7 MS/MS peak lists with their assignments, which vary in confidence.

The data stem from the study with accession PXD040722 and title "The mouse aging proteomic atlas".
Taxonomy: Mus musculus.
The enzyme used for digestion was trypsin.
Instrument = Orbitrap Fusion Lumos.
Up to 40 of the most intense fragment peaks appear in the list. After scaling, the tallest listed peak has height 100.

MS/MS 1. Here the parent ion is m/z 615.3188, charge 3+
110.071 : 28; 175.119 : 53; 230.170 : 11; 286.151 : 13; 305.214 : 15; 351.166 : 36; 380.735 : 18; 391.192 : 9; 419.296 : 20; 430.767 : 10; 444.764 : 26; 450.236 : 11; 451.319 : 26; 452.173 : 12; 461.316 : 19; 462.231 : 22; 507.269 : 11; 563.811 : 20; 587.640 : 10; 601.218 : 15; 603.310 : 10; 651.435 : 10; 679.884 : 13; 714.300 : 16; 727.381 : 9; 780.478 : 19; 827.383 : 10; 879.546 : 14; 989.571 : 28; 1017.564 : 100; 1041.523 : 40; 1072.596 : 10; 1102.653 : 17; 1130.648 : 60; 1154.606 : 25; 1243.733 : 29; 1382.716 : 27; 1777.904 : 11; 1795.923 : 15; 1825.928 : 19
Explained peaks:
y(1) 175.119
y(2)-H2O 286.151
intact tag 305.214
b(4)^2+ 380.735
y(3) 391.192
b(5)^2+ 444.764
b(1) 461.316
y(4) 462.231
y(5) 601.218
y(6) 714.300
b(10)^2+ 727.381
y(7) 827.383
a(6) 989.571
b(6) 1017.564
a(7) 1102.653
b(7) 1130.648
b(8) 1243.733
b(9) 1382.716
ID: (+304.21)-RVAEQELLDASER and an aluminium ion in place of three protons (+23.958 Da), position not fixed by the fragments
Estimated probability: 0.90
Source protein: Myosin-4 (Myh4, Q5SX39)

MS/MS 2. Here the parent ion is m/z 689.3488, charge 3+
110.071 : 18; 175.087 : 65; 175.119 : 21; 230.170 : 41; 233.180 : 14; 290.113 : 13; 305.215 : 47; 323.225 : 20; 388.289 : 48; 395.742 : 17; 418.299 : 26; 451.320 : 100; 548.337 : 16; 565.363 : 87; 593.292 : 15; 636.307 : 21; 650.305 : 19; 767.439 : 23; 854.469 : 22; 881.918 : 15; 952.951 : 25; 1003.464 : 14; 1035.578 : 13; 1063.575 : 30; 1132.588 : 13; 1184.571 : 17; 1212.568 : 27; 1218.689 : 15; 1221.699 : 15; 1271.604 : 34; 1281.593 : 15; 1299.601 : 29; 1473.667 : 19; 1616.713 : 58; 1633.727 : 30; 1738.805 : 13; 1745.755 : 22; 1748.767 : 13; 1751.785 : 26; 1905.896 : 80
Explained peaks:
intact tag 305.215
b(1) 418.299
y(1) 451.320
y(2)-NH3 548.337
y(2) 565.363
b(9)^2+ 650.305
y(3) 767.439
y(4) 854.469
y(5) 1003.464
a(7) 1035.578
b(7) 1063.575
a(8) 1184.571
b(8) 1212.568
a(9) 1271.604
b(9)-H2O 1281.593
b(9) 1299.601
ID: [+304.2071]-IRDESASC[+45.9877]SW[+15.9949]NK[+304.2071]
Estimated probability: 0.40
Other possibilities: anything else [0.60]

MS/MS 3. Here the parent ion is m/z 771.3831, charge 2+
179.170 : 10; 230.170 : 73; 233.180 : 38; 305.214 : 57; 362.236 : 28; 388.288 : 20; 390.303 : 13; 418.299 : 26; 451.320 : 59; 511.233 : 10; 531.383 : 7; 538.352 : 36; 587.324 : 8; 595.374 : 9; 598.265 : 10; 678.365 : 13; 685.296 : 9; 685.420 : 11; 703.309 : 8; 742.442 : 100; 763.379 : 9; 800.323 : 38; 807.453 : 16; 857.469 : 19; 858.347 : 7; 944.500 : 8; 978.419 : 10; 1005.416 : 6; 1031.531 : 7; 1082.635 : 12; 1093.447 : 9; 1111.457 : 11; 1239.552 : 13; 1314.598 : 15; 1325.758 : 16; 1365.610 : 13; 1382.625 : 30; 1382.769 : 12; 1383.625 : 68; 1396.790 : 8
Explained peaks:
intact tag 305.214
b(1) 362.236
y(1) 451.320
b(2) 511.233
y(2) 538.352
b(3) 598.265
b(4) 685.296
y(3) 685.420
y(4) 742.442
b(5) 800.323
y(5) 857.469
y(6) 944.500
y(7) 1031.531
ID: [+304.2071]-GC[+45.9877]SSN[+0.9840]GFSK[+304.2071]
Estimated probability: 0.90
Source protein: Filaggrin-2 (Flg2, Q2VIS4)

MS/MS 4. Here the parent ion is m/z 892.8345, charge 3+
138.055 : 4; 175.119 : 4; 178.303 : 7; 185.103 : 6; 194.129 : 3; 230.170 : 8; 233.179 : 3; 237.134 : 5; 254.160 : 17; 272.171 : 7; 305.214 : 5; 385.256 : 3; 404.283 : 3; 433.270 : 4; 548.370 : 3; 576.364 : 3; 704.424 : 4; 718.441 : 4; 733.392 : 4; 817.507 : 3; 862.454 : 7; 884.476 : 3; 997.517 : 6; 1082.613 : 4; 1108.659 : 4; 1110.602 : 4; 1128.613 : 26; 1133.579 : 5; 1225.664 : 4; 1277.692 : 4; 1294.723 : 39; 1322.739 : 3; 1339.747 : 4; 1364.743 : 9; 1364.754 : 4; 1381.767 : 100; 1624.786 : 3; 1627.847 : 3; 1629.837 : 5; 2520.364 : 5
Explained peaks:
y(1) 175.119
y(2)-H2O 254.160
y(2) 272.171
intact tag 305.214
y(3) 385.256
b(1) 433.270
y(6) 733.392
b(4) 1108.659
y(10)-H2O 1110.602
y(10) 1128.613
b(6)-NH3 1277.692
b(6) 1294.723
y(12)-NH3 1364.743
y(12) 1381.767
ID: (+304.21)-QK(+304.21)ENADPRPAVQFSNLPR with an M+1 precursor
Estimated probability: 0.90
Modified residues: a TMTpro tag on the N-terminus and a TMTpro tag on K2
Molecular formula: C105[13C]14H193N31[15N]4O34
Source protein: Protein DDI1 homolog 2 (Ddi2, A2ADY9)
Order not fixed by the main ion series: K2-N4, A5-D6, P7-R8, P9-Q12, F13-N15

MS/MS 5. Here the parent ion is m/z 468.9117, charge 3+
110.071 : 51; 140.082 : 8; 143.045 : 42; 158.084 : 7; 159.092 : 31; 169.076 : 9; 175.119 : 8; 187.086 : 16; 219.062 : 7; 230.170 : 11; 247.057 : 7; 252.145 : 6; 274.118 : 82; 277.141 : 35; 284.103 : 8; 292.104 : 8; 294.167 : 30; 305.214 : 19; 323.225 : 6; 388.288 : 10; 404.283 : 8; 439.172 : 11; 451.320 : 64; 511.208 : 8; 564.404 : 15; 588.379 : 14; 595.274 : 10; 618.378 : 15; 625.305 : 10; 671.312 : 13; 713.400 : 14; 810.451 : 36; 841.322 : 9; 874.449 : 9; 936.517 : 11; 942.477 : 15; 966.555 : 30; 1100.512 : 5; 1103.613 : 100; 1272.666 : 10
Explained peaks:
Imm-H 110.071
Imm-W 159.092
int. PC[+45.9877]-CO 219.062
int. PC[+45.9877] 247.057
a(2) 274.118
b(2)-H2O 284.103
int. HR 294.167
intact tag 305.214
b(3) 439.172
y(1) 451.320
y(2) 564.404
b(4) 595.274
y(3) 713.400
y(4) 810.451
b(6) 841.322
y(5) 966.555
y(6) 1103.613
y(7)-NH3 1272.666
ID: DWHRPC[+45.9877]LK[+304.2071]
Estimated probability: 0.85
Other possibilities: anything else [0.15]
Source protein: Cysteine-rich protein 1 (Crip1, P63254)

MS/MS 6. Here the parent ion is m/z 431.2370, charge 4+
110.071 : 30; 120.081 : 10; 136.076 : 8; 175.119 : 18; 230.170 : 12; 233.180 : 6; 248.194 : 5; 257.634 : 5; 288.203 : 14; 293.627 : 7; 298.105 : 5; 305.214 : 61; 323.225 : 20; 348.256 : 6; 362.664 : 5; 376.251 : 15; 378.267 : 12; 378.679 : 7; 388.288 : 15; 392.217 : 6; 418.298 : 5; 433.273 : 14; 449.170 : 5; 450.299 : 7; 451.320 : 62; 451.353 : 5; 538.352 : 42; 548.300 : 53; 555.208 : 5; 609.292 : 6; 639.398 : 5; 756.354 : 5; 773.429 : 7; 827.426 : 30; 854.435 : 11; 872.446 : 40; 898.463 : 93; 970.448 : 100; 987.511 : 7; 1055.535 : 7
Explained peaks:
intact tag 305.214
a(1) 348.256
b(1) 376.251
b(2) 433.273
y(1) 451.320
y(2) 538.352
y(3) 639.398
b(5) 756.354
b(7) 970.448
ID: (+304.21)-AGDLGVDLTSK(+304.21) with a calcium ion in place of two protons (+37.947 Da) (unlocalised)
Estimated probability: 0.90
Source protein: Electron transfer flavoprotein subunit beta (Etfb, Q9DCW4)

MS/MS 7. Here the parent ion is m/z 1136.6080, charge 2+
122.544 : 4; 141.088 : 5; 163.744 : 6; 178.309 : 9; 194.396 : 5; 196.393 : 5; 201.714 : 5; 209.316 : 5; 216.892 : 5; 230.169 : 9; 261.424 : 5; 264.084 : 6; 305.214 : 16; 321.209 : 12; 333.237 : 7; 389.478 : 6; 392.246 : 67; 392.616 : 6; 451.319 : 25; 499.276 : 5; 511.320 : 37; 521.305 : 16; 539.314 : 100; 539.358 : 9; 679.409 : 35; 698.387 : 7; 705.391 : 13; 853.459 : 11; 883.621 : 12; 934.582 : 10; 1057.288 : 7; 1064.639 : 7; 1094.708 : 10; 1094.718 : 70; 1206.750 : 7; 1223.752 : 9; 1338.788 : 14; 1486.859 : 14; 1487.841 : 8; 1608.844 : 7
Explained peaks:
intact tag 305.214
b(1) 392.246
y(1) 451.319
a(2) 511.320
b(2)-H2O 521.305
b(2) 539.314
y(2) 883.621
y(4) 1094.718
y(5) 1223.752
y(6) 1338.788
ID: [+304.2071]-SFPC[+45.9877]FDEPNK[+304.2071]K[+304.2071] with an M+2 precursor
Estimated probability: 0.70
Other possibilities: anything else [0.30]